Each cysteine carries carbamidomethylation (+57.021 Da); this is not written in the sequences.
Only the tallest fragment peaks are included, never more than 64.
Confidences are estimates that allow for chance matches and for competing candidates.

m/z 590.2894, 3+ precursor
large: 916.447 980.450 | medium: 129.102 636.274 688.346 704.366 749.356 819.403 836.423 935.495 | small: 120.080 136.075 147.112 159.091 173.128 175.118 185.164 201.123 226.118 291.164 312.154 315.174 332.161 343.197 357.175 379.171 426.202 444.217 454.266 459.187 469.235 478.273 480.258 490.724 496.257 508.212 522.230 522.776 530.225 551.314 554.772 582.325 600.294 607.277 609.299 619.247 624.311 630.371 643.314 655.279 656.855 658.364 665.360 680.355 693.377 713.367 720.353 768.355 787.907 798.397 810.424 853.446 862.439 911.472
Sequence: ESIM[Oxidation]ALKPDLFEGM[Oxidation]R, 0.99
Theoretical neutral mass: 1767.8535 Da; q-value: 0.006; Source protein: Mitochondrial import receptor subunit TOM40 (PPAR00522_LOCUS12529, A0A7S0V429); Protein positions: 50-64; Measured neutral mass: 1767.846 Da
Annotated peaks: 120.080 is Imm-F, 175.118 is y_1+, 312.154 is b_3-H2O+, 315.174 is y_3-CH4SO+, 332.161 is IM[Oxidation]A internal, 379.171 is y_3+, 444.217 is y_4-CH4SO+, 459.187 is b_4-H2O+, 490.724 is y_8++, 508.212 is y_4+, 522.776 is y_9-CH4SO++, 530.225 is b_5-H2O+, 554.772 is y_9++, 643.314 is b_6-H2O+, 655.279 is y_5+, 688.346 is y_12-CH4SO++, 704.366 is y_6-CH4SO+, 720.353 is y_12++, 768.355 is y_6+, 916.447 is y_8-CH4SO+, 980.450 is y_8+

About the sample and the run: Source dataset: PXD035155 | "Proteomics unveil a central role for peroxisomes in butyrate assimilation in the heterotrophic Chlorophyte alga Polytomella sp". Sample source (organism): Polytomella sp. SAG 198.80. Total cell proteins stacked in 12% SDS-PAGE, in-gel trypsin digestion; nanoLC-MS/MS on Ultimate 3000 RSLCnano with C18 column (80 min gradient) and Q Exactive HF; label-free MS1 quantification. Sample details: strain: SAG 198.80; material: cells; medium: HBP medium with butyrate (1 gC/L); time: exponential growth phase. Enzyme used for proteolysis: trypsin. The instrument used was Q Exactive HF.